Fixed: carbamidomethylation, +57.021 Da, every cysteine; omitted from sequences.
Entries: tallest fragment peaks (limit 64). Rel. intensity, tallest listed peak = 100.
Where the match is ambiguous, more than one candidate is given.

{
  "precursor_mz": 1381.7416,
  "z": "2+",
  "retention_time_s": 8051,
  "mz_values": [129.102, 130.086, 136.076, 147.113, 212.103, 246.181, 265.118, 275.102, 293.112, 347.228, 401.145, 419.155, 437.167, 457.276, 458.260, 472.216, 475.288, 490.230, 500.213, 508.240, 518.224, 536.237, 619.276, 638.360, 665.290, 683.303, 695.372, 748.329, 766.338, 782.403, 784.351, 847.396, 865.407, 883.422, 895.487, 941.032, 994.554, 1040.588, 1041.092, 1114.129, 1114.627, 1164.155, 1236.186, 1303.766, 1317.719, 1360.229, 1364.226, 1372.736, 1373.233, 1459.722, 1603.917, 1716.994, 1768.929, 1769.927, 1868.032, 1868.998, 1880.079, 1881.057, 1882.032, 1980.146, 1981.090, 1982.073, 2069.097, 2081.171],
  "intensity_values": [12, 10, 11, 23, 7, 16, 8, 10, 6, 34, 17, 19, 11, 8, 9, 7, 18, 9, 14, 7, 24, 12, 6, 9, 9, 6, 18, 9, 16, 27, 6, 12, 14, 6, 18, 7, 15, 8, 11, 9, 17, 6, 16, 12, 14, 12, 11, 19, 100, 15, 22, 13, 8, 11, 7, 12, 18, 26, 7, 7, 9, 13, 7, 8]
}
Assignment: EYGSVFTVYLGSRPVIVLSGYQTVK (0.99)
Monoisotopic mass: 2761.4691 Da | Error: -0.2 ppm | Explained intensity: 73% | Bond coverage: 17 of 24 | Source protein: Cytochrome P450 2F2 (Cyp2f2, P33267) | Organism: Mus musculus
Explained peaks:
| m/z | ion |
|---|---|
| 147.113 | y1 |
| 246.181 | y2 |
| 347.228 | y3 |
| 475.288 | y4 |
| 695.372 | y6 |
| 782.403 | y7 |
| 895.487 | y8 |
| 994.554 | y9 |
| 1303.766 | y12 |
| 1603.917 | y15 |
| 1716.994 | y16 |
| 1880.079 | y17 |
| 1040.588 | y19++ |
| 1114.129 | y20++ |
| 293.112 | b2 |
| 437.167 | b4 |
| 536.237 | b5 |
| 683.303 | b6 |
| 784.351 | b7 |
| 883.422 | b8 |
| 1459.722 | b13 |
| 1768.929 | b16 |
| 1981.090 | b18 |
| 129.102 | y1-H2O |
| 130.086 | y1-NH3 |
| 457.276 | y4-H2O |
| 458.260 | y4-NH3 |
| 275.102 | b2-H2O |
| 419.155 | b4-H2O |
| 518.224 | b5-H2O |
| 665.290 | b6-H2O |
| 766.338 | b7-H2O |
| 865.407 | b8-H2O |
| 265.118 | a2 |
| 508.240 | a5 |
| 1372.736 | p-H2O++ |
| 1373.233 | p-NH3++ |
| 136.076 | immonium Y |
| 1041.092 | y19++ isotope |
| 1114.627 | y20++ isotope |
| 1769.927 | b16 isotope |

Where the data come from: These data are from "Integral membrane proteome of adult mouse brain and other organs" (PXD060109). The sample comes from Mus musculus. Proteins were proteolysed with trypsin.